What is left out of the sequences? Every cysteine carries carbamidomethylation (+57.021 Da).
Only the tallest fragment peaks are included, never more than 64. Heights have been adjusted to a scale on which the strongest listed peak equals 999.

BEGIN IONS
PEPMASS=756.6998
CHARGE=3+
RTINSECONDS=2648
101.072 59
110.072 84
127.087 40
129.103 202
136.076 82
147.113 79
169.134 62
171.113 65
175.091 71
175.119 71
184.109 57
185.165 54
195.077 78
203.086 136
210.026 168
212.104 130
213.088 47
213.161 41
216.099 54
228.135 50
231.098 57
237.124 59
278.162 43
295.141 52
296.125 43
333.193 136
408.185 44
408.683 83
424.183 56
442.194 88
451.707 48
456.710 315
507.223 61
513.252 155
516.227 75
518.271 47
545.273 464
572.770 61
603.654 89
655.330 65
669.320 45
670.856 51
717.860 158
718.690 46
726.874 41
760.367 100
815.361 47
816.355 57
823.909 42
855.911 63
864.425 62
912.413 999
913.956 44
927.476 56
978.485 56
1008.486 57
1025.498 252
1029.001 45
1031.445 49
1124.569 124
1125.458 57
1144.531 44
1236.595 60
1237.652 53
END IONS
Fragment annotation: 175.119 = y(1); 518.271 = y(4); 655.330 = y(5); 815.361 = y(6); 408.185 = y(6)(2+); 912.413 = y(7); 456.710 = y(7)(2+); 1025.498 = y(8); 513.252 = y(8)(2+); 1124.569 = y(9); 1237.652 = y(10); 726.874 = y(12)(2+); 864.425 = y(14)(2+); 913.956 = y(15)(2+); 978.485 = y(16)(2+); 1029.001 = y(17)(2+); 718.690 = y(18)(3+); 212.104 = b(2); 442.194 = b(4); 669.320 = b(6); 816.355 = b(7); 1031.445 = b(9); 1144.531 = b(10); 855.911 = y(14)-NH3(2+); 195.077 = b(2)-NH3; 295.141 = b(3)-H2O; 296.125 = b(3)-NH3; 424.183 = b(4)-H2O; 184.109 = a(2); 185.165 = int(LV-CO); 213.088 = int(TE-H2O); 213.161 = int(LV); 216.099 = int(SQ); 228.135 = int(VQ); 231.098 = int(TE); 101.072 = immonium Q; 110.072 = immonium H
Potential peptides:
  NPTEVQM(+15.99)SQLVLPCHTNQR	98%
Elemental formula: C93H154N30O32S2; Theoretical neutral mass: 2267.0787 Da; Intensity explained: 59%; Bond coverage: 15 of 18; From protein: Acyl-coenzyme A thioesterase 11 (ACOT11, Q8WXI4); Residues: 43-61

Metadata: Source species: Homo sapiens. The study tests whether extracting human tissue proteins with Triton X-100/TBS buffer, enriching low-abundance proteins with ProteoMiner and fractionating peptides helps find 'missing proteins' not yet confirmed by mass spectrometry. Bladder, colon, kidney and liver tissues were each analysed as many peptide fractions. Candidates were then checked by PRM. Conditions of this sample: material: bladder tissue; method: LC-MS/MS, Q Exactive HF. Proteins were cut into peptides with trypsin. Which fragmentation method? HCD.